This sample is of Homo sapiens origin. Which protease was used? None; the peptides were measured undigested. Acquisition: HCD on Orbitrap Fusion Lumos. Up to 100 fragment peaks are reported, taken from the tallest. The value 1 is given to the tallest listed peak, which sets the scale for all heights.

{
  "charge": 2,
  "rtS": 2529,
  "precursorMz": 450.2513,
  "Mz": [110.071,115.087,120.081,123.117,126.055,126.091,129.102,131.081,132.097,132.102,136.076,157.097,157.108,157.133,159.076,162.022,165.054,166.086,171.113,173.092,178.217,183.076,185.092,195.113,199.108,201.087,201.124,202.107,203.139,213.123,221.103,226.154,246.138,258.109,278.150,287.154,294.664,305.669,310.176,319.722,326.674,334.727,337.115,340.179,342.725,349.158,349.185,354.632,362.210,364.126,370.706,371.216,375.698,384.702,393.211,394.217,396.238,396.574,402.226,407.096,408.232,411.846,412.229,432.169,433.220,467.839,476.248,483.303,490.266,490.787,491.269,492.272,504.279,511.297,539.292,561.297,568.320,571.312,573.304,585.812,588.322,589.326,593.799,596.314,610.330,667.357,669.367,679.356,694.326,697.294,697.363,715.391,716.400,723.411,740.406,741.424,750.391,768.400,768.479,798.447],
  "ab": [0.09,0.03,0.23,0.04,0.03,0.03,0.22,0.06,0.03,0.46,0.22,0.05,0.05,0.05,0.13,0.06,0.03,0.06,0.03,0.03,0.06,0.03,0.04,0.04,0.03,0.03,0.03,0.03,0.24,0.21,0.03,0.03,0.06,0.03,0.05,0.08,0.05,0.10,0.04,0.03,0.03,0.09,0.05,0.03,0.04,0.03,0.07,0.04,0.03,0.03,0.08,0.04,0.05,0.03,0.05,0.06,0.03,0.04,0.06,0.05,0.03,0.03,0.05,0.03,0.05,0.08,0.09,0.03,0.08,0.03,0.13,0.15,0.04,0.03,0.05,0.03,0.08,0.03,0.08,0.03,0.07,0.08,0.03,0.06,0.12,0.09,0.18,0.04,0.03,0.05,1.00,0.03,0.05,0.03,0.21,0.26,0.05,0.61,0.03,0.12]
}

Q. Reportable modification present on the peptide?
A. No.

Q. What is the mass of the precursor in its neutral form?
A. 898.488 Da; that is (m/z − 1.00728) times 2.

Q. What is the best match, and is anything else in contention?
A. TGPRVGEAL [very strong, 99%]

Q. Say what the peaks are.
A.
int VG-CO: 129.102
a2: 131.081
y1: 132.102
int VG: 157.097
b2: 159.076
int EA-CO: 173.092
int EA-H2O: 183.076
int EA: 201.087
y2: 203.139
int GEA: 258.109
b7-H2O^2+: 340.179
b7^2+: 349.185
y7-H2O^2+: 362.210
y7^2+: 371.216
b8-H2O^2+: 375.698
b8^2+: 384.702
b4-H2O: 394.217
b4: 412.229
a5: 483.303
b5: 511.297
int PRVGE: 539.292
b6: 568.320
int PRVGEA: 610.330
a7: 669.367
b7-H2O: 679.356
b7: 697.363
y7-H2O: 723.411
a8: 740.406
y7: 741.424
b8-H2O: 750.391
b8: 768.400
y8: 798.447

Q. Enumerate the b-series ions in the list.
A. b2, b4, b5, b6, b7 and b8.

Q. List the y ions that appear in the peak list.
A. y1, y2, y7 and y8.

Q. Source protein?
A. 2-aminomuconic semialdehyde dehydrogenase (ALDH8A1, Q9H2A2), residues 210 to 218.

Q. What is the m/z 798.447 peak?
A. The ion observed at m/z 798.447 is y8. It represents the last 8 residues (GPRVGEAL), charge 1+.